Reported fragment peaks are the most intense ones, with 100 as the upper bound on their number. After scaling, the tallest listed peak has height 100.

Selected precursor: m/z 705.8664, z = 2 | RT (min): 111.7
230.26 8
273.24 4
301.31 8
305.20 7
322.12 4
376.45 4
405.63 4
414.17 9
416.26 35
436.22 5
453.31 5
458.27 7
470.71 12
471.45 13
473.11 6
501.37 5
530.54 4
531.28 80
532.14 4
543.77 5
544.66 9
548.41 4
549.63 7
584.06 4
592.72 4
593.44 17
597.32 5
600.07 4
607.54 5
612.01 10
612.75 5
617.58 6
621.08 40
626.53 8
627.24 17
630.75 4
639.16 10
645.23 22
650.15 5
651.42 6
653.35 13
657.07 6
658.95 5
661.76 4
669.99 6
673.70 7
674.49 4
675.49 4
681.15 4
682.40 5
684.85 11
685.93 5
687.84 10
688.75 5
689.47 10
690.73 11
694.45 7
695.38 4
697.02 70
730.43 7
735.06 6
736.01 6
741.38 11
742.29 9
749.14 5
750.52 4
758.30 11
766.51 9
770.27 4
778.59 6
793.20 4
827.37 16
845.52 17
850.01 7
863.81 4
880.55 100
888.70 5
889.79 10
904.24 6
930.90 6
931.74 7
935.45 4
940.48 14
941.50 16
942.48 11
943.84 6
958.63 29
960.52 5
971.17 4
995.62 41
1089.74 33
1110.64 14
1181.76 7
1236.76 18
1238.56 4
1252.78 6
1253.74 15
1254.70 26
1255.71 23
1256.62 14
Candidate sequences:
- (tmt)-ADDNLSLMFR	0.99
Mods: a TMT 6/10/11-plex tag on the N-terminus
Chemical formula: C58[13C]4H100N15[15N]O19S
Peak assignments:
880.55,y7
531.28,b3
697.02,parent-H2O++
995.62,y8
416.26,b2
1089.74,b8
958.63,b7
645.23,b4
1236.76,b9
627.24,b4-H2O
845.52,b6
941.50,b7-NH3
827.37,b6-H2O
1110.64,y9
940.48,b7-H2O
653.35,y5
741.38,b5-NH3
758.30,b5
942.48,b7-NH3 iso1
766.51,y6
301.31,b1
305.20,y2-NH3
436.22,y3-NH3
453.31,y3
273.24,a1
548.41,y4-H2O
532.14,b3 iso1

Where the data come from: The sample under study is from Paratrimastix pyriformis. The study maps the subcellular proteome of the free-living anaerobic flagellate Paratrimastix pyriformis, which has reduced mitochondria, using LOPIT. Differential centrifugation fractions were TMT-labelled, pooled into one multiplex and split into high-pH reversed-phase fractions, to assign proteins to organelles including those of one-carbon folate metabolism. Recorded for this sample: material: cells; tmt channels: differential centrifugation subcellular fractions (LOPIT). The digesting enzyme was trypsin. Measured on Orbitrap Fusion (CID). MS2 resolution: low (0.5 m/z tolerance).